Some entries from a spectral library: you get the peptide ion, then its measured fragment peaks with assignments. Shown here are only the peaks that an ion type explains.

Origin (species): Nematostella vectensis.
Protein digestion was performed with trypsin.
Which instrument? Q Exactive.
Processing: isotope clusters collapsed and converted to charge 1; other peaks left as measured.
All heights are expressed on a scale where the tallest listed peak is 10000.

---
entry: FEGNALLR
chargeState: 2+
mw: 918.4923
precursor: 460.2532
mz: [84.045, 86.097, 102.055, 120.081, 175.119, 249.123, 277.118, 288.202, 401.285, 472.326, 586.371, 643.388, 772.430]
intensity: [458, 4575, 632, 10000, 1423, 4294, 1187, 487, 413, 425, 285, 4937, 839]
annotation: ["E-H2O immonium", "L/I immonium", "E immonium", "F immonium", "y(1)", "a(2)", "b(2)", "y(2)", "y(3)", "y(4)", "y(5)", "y(6)", "y(7)"]
Reliability: secure, 99%